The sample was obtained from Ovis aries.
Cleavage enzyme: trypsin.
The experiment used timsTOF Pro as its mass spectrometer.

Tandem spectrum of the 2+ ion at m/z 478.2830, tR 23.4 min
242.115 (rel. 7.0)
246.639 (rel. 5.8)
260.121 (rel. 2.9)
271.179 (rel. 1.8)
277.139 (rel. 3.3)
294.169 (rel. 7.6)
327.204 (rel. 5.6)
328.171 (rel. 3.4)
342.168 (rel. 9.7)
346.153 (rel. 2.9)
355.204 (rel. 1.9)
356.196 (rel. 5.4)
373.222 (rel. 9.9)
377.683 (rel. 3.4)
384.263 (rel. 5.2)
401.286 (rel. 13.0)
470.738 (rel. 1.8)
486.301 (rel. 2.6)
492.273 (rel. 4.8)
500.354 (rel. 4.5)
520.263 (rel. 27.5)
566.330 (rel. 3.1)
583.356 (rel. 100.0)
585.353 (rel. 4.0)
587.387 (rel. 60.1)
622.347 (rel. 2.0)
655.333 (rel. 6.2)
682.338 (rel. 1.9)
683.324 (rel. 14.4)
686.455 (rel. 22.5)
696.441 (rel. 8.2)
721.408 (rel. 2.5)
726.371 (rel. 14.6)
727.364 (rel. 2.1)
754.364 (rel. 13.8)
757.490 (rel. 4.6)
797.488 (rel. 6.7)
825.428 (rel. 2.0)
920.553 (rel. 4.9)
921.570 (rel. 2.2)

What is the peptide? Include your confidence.
* SATLPLPTR: 0.99

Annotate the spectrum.
b3-H2O 242.115, b3 260.121, b4-H2O 355.204, y3-NH3 356.196, y3 373.222, y4 486.301, y5-NH3 566.330, b6 583.356, y6 696.441, y7 797.488

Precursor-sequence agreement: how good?
Computed m/z 478.2822, giving +1.7 ppm error.

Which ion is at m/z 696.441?
That's y6 at m/z 696.441, in other words the last 6 residues (LPLPTR), charge 1+.

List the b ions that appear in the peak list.
b3 and b6.